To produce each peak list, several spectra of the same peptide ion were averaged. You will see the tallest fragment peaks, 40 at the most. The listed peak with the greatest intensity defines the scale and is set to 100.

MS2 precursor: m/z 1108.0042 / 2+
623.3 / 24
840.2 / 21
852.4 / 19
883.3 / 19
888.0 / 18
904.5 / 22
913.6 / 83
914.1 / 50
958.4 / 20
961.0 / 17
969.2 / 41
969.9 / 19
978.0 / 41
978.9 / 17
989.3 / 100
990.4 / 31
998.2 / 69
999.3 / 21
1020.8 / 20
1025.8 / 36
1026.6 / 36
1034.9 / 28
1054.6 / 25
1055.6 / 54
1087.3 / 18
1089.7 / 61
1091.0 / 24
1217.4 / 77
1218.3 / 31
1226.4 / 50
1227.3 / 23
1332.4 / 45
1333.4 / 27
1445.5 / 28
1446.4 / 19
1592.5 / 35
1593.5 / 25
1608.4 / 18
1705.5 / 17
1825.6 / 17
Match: YPEGC(cam)YLDIDHNDLSYIK (99%)
PTMs: carbamidomethylation on C5
Matched intensity: 63%
Protein: NAD-dependent malic enzyme (mae2, P40375)
Identified fragments: {"623.3": "y5", "852.4": "y7", "989.3": "y8", "1217.4": "y10", "1332.4": "y11", "1445.5": "y12", "1825.6": "y15", "913.6": "y15^2", "978.0": "y16^2", "883.3": "b7", "998.2": "b8", "1226.4": "b10", "1592.5": "b13", "1705.5": "b14", "1034.9": "b17^2", "1087.3": "y9-NH3", "990.4": "y8 iso1", "999.3": "b8 iso1", "1218.3": "y10 iso1", "1227.3": "b10 iso1", "1333.4": "y11 iso1", "1446.4": "y12 iso1", "1593.5": "b13 iso1"}

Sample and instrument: The sample was obtained from Schizosaccharomyces pombe. Peptides were fragmented with CID. Low-resolution MS/MS; allow 0.5 m/z on fragment masses.